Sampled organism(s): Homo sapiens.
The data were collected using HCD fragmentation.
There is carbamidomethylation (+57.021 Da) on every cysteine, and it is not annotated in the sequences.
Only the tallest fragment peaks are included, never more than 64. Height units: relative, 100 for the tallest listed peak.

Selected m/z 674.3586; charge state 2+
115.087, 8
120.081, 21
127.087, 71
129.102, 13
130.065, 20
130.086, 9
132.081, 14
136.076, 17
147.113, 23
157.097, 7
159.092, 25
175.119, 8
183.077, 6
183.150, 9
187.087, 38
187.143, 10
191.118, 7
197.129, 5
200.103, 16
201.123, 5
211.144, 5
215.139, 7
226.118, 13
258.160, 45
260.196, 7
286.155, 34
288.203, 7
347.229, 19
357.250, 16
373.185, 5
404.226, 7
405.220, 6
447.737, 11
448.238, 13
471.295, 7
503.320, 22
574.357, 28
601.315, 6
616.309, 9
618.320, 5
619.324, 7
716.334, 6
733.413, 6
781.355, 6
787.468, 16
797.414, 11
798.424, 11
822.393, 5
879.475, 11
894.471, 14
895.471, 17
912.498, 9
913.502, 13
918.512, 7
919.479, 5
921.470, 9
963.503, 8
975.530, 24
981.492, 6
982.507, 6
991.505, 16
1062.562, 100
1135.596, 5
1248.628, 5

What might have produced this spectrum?
VWSGMNVAGVSLK (99%)

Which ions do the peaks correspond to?
129.10 (y1-18) | 130.09 (y1-17) | 147.11 (y1) | 157.10 (internal-GV) | 159.09 (immonium W) | 201.12 (internal-SL) | 258.16 (a2) | 260.20 (y2) | 286.16 (b2) | 347.23 (y3) | 373.19 (b3) | 503.32 (y5) | 574.36 (y6) | 616.31 (y12-17^2) | 787.47 (y8) | 918.51 (y9) | 975.53 (y10) | 1062.56 (y11)